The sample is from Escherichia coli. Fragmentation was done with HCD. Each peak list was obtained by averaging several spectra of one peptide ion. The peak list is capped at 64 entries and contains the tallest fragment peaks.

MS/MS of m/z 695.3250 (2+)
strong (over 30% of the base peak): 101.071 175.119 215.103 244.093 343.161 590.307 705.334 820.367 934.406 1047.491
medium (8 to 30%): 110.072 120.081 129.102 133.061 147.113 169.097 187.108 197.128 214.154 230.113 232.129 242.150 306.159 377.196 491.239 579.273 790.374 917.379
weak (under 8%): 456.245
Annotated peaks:
175.119: y1 +R
306.159: y2 +M
377.196: y3 +A
491.239: y4 +N
590.307: y5 +V
705.334: y6 +D
934.406: y8 +S[+27.9949]N
1047.491: y9 +L
215.103: b2 +VD
343.161: b3 +Q
456.245: b4 +L
917.379: y8-NH3
579.273: y10-H2O++
187.108: a2
214.154: QL-CO internal
242.150: QL internal
244.093: DQ internal
101.071: Imm-Q
ID: VDQLS[+27.9949]NDVNAMR
Conf.: near certain
Mods: formylation on S5; Monoisotopic mass: 1388.6354 Da; Bonds covered: 9 of 11; Protein match: Major outer membrane lipoprotein Lpp (lpp, P69776); Protein positions: 41-52; Species: Escherichia coli; Residues whose order the peaks leave open: V1-D2, S5-N6